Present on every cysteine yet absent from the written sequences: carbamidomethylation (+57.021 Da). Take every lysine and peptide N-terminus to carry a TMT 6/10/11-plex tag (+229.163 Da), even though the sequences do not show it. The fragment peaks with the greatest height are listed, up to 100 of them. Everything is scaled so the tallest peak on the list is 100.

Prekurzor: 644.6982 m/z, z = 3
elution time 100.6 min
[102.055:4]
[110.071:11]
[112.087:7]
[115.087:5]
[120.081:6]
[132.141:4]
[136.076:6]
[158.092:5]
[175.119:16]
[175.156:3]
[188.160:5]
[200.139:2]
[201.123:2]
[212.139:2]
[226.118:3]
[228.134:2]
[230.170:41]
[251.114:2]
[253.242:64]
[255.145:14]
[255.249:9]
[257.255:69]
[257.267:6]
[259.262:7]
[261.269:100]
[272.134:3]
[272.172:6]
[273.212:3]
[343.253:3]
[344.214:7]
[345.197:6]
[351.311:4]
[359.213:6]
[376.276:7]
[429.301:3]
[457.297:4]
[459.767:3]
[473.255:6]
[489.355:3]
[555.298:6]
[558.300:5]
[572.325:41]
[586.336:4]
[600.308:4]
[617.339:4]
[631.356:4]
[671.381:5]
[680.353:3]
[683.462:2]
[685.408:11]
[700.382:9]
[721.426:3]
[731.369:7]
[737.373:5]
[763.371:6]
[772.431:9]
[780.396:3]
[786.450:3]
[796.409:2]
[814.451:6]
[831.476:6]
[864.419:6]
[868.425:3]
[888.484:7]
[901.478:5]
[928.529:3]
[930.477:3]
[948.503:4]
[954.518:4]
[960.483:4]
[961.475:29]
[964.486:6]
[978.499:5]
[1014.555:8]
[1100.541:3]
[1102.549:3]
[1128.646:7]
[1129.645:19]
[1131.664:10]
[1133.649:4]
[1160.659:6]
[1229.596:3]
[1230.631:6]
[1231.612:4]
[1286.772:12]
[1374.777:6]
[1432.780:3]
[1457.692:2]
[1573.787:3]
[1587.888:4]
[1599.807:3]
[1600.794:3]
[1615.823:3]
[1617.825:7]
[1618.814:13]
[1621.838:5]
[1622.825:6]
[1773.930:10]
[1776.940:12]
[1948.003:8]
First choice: DKSELETIATNPR [0.99]
Chemical formula: C77[13C]8H144N20[15N]2O28
Calculated monoisotopic mass: 1931.0730 Da
Backbone bonds with an ion: 9 of 12
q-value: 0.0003
Stretches of unproven order: S3-E4, A9-N11
Assignments:
230.170	intact tag
175.119	y1
255.145	y2-NH3
772.431	y7
1014.555	y9
112.087	imm(R-NH3)
1230.631	y11
272.172	y2
1160.659	b6
1374.777	b8
345.197	b1
558.300	y5
158.092	y1-NH3
901.478	y8
671.381	y6
631.356	b7 2+
1587.888	y12
102.055	imm(E)
459.767	b4 2+

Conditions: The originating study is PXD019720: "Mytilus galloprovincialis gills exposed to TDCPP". The biological material was derived from Mytilus galloprovincialis. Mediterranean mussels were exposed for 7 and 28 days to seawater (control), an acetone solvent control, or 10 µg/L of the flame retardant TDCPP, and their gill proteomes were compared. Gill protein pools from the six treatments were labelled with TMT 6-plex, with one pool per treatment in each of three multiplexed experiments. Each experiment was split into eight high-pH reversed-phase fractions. Recorded for this sample: run type: fraction series; material: gills; mixed conditions: control, solvent control (acetone) and TDCPP 10 µg/L at 7 and 28 days; extract: high pH reversed-phase peptide fraction; fraction: fraction 4. Digestion: trypsin. The instrument in this experiment was LTQ Orbitrap Elite.